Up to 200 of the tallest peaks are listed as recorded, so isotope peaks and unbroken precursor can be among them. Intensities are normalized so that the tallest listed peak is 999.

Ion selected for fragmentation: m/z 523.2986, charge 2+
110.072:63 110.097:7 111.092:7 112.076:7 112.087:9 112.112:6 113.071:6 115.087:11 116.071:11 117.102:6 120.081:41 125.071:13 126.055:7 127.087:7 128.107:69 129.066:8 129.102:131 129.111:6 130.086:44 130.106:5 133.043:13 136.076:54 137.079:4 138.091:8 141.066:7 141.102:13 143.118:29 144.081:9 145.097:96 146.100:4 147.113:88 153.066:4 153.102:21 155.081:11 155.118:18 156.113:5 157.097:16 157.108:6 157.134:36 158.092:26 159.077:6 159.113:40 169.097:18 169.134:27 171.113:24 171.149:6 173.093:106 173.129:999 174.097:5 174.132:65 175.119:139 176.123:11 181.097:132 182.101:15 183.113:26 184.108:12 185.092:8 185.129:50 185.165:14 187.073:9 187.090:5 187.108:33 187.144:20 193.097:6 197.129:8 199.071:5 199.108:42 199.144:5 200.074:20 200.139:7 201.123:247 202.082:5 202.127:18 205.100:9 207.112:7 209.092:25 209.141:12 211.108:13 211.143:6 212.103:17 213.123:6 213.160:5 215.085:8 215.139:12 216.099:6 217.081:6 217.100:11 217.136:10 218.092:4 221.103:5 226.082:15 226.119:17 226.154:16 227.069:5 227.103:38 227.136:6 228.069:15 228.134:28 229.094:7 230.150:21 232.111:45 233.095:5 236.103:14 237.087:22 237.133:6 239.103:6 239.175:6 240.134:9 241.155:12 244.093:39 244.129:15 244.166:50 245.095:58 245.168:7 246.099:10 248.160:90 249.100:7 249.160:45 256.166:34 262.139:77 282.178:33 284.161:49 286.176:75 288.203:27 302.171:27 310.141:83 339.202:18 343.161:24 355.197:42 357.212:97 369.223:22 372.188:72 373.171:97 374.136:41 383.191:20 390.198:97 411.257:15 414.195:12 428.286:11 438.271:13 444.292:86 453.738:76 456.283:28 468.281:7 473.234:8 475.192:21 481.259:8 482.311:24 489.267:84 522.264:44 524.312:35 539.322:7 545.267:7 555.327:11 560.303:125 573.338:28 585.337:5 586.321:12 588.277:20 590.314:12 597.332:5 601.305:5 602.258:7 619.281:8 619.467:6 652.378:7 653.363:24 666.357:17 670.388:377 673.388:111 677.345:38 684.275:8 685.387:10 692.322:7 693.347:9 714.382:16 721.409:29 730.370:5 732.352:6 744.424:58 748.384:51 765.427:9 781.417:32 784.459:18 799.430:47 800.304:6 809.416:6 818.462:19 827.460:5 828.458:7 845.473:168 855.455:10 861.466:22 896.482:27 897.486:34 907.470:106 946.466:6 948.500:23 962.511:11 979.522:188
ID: TVTALAVQDK
Match confidence: 99%
Elemental formula: C45H80N12O16
Theoretical neutral mass: 1044.5815 Da
Explained intensity: 42%
Bonds covered: 8 of 9
Protein's organism: Spodoptera frugiperda
Precursor neutral mass: 1044.583 Da
Order not fixed by the main ion series: T1-V2
Matched peaks:
* 129.102 = y1-H2O
* 130.086 = y1-NH3
* 130.106 = y1-H2O 13C
* 147.113 = y1
* 173.129 = a2
* 174.132 = a2 13C
* 183.113 = b2-H2O
* 201.123 = b2
* 202.127 = b2 13C
* 244.129 = y2-H2O
* 256.166 = ALA internal
* 262.139 = y2
* 284.161 = b3-H2O
* 286.176 = TAL internal
* 302.171 = b3
* 343.161 = VQD internal
* 355.197 = b4-H2O
* 357.212 = TALA internal
* 372.188 = y3-H2O
* 373.171 = y3-NH3
* 390.198 = y3
* 414.195 = AVQD internal
* 468.281 = b5-H2O
* 489.267 = y4
* 539.322 = b6-H2O
* 560.303 = y5
* 673.388 = y6
* 744.424 = y7
* 784.459 = b8
* 827.460 = y8-H2O
* 845.473 = y8

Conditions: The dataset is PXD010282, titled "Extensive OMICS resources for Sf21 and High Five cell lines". Organisms in this study: Spodoptera frugiperda and Trichoplusia ni. Conditions of this sample: strain: Sf21; material: cells; extract: tryptic peptides, high pH reversed-phase prefractionated; method: MaxQuant Andromeda peak list, HCD FTMS. Digestion enzyme: trypsin. Fragment m/z values are singly charged equivalents where a charge could be assigned, and as recorded otherwise.